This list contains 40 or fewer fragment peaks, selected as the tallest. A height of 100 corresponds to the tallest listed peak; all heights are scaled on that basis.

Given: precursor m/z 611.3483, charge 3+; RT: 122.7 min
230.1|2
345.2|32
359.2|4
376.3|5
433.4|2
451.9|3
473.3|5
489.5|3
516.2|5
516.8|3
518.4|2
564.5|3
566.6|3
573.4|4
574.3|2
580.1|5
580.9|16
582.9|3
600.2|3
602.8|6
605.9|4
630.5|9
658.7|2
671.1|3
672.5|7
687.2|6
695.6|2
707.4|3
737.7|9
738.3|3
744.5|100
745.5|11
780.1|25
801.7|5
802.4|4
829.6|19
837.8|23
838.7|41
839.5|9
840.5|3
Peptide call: [TMT6plex]-EWK[TMT6plex]EEVLDAVR - high, 99%
Modified residues: a TMT 6/10/11-plex tag on the N-terminus and a TMT 6/10/11-plex tag on K3 | Bonds covered: 6 of 10 | Protein: 2'-5'-oligoadenylate synthase-like protein (OASL, Q15646) | Observed mass: 1831.023 Da
Labelled peaks:
345.2: y(3)
573.4: y(5)
672.5: y(6)
737.7: y(10)++
359.2: b(1)
580.9: b(5)++
630.5: b(6)++
744.5: b(8)++
780.1: b(9)++
829.6: b(10)++

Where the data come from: The sample was obtained from Homo sapiens. The peptides come from proteins digested with trypsin. Spectra were recorded on Orbitrap Fusion using CID fragmentation. Expect fragment mass errors of up to 0.5 m/z.